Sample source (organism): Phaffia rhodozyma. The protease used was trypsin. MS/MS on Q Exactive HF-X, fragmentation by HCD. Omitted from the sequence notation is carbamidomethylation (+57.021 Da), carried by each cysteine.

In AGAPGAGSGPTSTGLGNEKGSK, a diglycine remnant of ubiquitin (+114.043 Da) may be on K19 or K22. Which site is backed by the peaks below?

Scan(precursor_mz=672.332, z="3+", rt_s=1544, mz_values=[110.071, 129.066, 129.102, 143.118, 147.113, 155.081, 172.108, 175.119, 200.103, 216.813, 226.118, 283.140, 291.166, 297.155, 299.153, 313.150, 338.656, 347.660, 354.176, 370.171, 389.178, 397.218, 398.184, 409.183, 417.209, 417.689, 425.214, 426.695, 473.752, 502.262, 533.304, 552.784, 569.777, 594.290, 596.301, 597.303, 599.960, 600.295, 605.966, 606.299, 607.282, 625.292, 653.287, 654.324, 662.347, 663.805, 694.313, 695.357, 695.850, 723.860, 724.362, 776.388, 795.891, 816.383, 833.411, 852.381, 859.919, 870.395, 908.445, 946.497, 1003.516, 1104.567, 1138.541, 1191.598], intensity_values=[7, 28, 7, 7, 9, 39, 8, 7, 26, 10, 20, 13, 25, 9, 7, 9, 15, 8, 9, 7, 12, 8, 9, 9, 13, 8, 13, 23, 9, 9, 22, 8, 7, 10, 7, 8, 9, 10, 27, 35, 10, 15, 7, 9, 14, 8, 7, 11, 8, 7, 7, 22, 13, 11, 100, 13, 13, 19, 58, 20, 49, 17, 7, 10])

Localization to K19 is in line with y1 at 147.113 and y3 at 291.166; localization to K22 is not. The residue carrying it is K19: AGAPGAGSGPTSTGLGNEK(+114.04)GSK.

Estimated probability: 99%
Interpreted peaks: 129.07: b2 | 129.10: y1-H2O | 147.11: y1 | 155.08: internal-PG | 172.11: a3 | 200.10: b3 | 226.12: internal-GAP | 283.14: internal-GAPG | 291.17: y3 | 297.16: b4 | 354.18: b5 | 370.17: internal-PGAGS | 397.22: a6 | 417.21: y7^2+ | 425.21: b6 | 473.75: y8^2+ | 502.26: y9^2+ | 533.30: y4 | 552.78: y10^2+ | 596.30: y11^2+ | 605.97: y19^3+ | 606.30: y19^3+ 13C | 662.35: y5 | 695.36: y13^2+ | 723.86: y14^2+ | 724.36: y14^2+ 13C | 776.39: y6 | 795.89: y16^2+ | 816.38: y7-NH3 | 833.41: y7 | 859.92: y18^2+ | 908.45: y19^2+ | 946.50: y8 | 1003.52: y9 | 1104.57: y10 | 1191.60: y11